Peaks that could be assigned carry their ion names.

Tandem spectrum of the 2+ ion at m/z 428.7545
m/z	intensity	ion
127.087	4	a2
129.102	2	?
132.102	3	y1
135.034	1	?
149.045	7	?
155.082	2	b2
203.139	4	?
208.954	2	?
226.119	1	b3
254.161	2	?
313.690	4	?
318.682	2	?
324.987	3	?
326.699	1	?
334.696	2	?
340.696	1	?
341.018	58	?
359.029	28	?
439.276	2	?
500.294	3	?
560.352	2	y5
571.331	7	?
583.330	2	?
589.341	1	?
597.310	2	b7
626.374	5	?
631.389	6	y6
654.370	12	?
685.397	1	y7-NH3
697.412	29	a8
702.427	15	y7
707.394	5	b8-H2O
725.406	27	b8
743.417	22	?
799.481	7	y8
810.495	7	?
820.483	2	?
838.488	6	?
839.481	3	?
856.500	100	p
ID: GPAARSGKL
Reliability: secure, 99%
PTMs: none
Calculated mass: 855.4926 Da
Mass error: +2.1 ppm
Cleavages seen: 6 of 8
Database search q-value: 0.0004
Source protein: Amyloid-beta A4 precursor protein-binding family A member 2 (APBA2, Q99767)
Location: 604-612
Organism: Homo sapiens
Neutral mass: 855.494 Da
Order not fixed by the main ion series: R5-G7

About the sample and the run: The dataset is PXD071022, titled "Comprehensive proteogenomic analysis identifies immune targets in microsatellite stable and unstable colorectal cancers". Taxonomy: Homo sapiens. Conditions of this sample: material: primary tumor tissue (colon); clinical group: colorectal adenocarcinoma; extract: HLA class I peptides (W6/32 immunoprecipitation). No digest: the peptides were measured without adding a protease. The instrument in this experiment was Orbitrap Ascend.